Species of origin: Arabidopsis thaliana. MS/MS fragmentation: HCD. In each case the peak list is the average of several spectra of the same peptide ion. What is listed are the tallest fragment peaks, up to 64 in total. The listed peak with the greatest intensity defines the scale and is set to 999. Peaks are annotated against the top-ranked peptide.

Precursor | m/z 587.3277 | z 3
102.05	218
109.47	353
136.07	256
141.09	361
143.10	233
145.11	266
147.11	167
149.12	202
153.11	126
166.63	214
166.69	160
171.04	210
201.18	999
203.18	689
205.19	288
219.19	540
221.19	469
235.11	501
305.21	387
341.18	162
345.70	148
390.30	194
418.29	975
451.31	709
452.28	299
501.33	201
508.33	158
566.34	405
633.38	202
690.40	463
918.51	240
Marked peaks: y1 +K[iTRAQ8plex] (451.31) | y2 +D (566.34) | b1 +[iTRAQ8plex]-I (418.29) | b3 +TN (633.38) | b4 +G (690.40) | b6 +LD (918.51) | b2-H2O (501.33) | a1 (390.30) | Imm-E (102.05) | whole tag (305.21)
Suggested sequence: [iTRAQ8plex]-ITNGLDFEDK[iTRAQ8plex]
Confidence: near certain
Could also be: none found
Modified residues: an iTRAQ 8-plex tag on the N-terminus and an iTRAQ 8-plex tag on K10
Theoretical neutral mass: 1758.9613 Da
Residues the ladder does not order: T2-N3, L5-D6, F7-E8